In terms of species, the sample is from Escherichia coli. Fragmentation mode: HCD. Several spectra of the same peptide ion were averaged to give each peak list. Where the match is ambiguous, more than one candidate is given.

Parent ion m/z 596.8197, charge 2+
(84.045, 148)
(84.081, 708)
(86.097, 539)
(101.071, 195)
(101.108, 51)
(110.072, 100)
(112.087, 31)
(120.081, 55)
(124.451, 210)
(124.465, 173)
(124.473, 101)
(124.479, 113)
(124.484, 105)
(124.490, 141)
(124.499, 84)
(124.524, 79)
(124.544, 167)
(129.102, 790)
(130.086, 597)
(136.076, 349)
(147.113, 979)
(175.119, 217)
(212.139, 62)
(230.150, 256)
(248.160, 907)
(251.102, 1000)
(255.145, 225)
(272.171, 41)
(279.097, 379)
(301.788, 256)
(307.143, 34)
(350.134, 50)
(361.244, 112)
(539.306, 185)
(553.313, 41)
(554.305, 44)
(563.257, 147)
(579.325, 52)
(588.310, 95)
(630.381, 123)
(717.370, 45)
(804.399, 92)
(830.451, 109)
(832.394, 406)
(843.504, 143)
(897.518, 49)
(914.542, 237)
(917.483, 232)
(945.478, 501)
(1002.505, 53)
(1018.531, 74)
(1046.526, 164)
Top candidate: N[Deamidated]YAGRPTALTK (prob. 0.99)
Mods: deamidation on N1
Formula: C52H85N15O17
Calculated monoisotopic mass: 1191.6248 Da
Share of listed intensity explained: 76%
Backbone bonds with an ion: 7 of 10
Protein: Tryptophan synthase beta chain (trpB, P0A879)
Position in protein: 51-61
Protein's organism: Escherichia coli
Order taken from the database: G4-R5, P6-A8
Marked peaks:
84.081: K-NH3 immonium
86.097: L/I immonium
101.108: K immonium
112.087: R-NH3 immonium
129.102: y1-H2O
130.086: y1-NH3
136.076: Y immonium
147.113: y1
230.150: y2-H2O
248.160: y2
251.102: a2
279.097: b2
350.134: b3
361.244: y3
539.306: y10(2+)
563.257: b5
588.310: p-NH3(2+)
630.381: y6
804.399: a8
832.394: b8
843.504: y8
897.518: y9-NH3
914.542: y9
917.483: a9
945.478: b9
1018.531: a10
1046.526: b10